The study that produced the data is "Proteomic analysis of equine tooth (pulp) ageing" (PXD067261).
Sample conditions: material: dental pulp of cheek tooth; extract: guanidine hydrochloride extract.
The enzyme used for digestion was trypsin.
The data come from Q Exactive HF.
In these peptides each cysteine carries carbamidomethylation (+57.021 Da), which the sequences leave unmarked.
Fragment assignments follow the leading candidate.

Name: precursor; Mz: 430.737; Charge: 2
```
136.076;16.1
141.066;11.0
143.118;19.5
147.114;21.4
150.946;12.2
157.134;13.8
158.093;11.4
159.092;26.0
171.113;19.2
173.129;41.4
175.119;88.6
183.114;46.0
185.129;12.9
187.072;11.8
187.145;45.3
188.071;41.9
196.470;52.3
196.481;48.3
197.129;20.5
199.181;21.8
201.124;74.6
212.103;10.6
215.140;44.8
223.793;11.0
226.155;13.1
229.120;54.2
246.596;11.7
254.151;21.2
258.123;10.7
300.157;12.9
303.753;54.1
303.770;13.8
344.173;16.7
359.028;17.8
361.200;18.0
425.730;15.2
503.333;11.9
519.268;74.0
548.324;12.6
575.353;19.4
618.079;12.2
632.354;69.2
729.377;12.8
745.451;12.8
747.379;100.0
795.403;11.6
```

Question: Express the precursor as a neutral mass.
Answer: It comes to 859.459 Da, via (m/z − 1.00728) × 2.

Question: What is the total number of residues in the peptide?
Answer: 7 residues.

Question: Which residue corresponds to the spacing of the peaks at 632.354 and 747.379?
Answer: The spacing of 115.025 matches aspartate (D), whose residue mass is 115.027.

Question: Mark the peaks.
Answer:
- y1, 175.119
- y2, 361.200
- y4, 519.268
- y5, 632.354
- y6, 747.379
- b2, 229.120
- y1-NH3, 158.093
- y2-NH3, 344.173
- y6-H2O, 729.377
- a2, 201.124
- int(AW), 258.123
- imm. W, 159.092

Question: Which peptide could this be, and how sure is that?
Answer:
1. LDLSAWR [0.98]

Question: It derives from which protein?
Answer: Lactoperoxidase (EPX, F6RBT1), residues 707 to 713.